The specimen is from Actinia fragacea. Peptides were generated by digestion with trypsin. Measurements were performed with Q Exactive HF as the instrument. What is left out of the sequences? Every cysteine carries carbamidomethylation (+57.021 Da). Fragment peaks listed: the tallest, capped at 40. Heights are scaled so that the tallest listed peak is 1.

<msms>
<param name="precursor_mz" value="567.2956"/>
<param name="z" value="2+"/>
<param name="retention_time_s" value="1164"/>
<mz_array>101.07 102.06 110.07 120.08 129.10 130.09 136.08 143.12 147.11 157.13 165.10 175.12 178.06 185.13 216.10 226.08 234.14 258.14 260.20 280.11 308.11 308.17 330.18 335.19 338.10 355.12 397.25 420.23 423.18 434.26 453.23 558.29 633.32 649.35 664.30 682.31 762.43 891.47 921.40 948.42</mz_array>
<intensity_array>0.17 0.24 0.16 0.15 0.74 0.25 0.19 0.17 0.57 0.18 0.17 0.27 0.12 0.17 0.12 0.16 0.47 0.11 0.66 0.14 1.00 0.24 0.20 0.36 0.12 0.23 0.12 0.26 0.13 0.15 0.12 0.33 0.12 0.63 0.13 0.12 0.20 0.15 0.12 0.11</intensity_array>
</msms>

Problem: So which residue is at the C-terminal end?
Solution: Lysine [K].

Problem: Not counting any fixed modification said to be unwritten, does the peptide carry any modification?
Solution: Negative.

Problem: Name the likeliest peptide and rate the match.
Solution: QNEISQVTSK, probability 99%

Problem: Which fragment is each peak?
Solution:
a1: 101.07
immonium E: 102.06
y1-18: 129.10
y1-17: 130.09
y1: 147.11
b2-17: 226.08
y2: 234.14
y3: 335.19
b3-17: 355.12
y4: 434.26
precursor-18^2+: 558.29
y6: 649.35
b6-18: 682.31
y7: 762.43
y8: 891.47

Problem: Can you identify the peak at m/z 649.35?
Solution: Identity of m/z 649.35: y6 - the last 6 residues (SQVTSK), charge 1+.

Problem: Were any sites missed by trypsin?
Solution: No missed cleavages.

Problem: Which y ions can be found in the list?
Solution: y1, y2, y3, y4, y6, y7 and y8.